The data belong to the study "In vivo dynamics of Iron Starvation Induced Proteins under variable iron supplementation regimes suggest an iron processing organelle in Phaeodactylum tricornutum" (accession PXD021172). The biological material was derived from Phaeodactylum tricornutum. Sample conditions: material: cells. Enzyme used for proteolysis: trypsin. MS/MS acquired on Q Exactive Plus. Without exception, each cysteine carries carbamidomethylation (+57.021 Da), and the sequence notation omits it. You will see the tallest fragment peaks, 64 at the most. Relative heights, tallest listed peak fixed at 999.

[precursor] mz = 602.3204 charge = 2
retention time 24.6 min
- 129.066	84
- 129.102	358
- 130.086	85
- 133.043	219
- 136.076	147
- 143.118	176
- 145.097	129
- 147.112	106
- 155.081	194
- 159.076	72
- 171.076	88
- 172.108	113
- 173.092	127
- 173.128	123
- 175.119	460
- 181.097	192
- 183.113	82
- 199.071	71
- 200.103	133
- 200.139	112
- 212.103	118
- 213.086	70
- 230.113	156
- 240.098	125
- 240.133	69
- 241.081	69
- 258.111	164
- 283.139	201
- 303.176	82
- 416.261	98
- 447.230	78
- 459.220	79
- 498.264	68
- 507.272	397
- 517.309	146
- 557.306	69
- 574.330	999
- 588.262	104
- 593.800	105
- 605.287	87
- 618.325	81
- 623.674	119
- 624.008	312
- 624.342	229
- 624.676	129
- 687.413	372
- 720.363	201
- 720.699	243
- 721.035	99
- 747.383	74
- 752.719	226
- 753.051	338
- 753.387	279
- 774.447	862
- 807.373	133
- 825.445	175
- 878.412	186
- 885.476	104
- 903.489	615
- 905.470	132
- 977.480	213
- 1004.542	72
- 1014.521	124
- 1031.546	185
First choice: ATQESLGTLQR (prob. 99%)
PTMs: none
Molecular formula: C49H86N16O19
Share of listed intensity explained: 47%
Backbone bonds with an ion: 9 of 10
From protein: Uncharacterized protein (PTTT1_LOCUS24398, A0A8J9TDA9)
Location: 91-101
Protein's organism: Phaeodactylum tricornutum
Measured neutral mass: 1202.626 Da
Annotated peaks: 574.330 -> y5, 774.447 -> y7, 903.489 -> y8, 175.119 -> y1, 507.272 -> y9-18(2+), 687.413 -> y6, 283.139 -> b3-18, 155.081 -> b2-18, 1031.546 -> y9, 230.113 -> internal-TQ, 517.309 -> y4, 145.097 -> a2, 173.092 -> b2, 1014.521 -> y9-17, 212.103 -> internal-TQ-18, 593.800 -> prec-17(2+), 885.476 -> y8-18, 416.261 -> y3, 303.176 -> y2, 159.076 -> internal-GT, 557.306 -> y5-17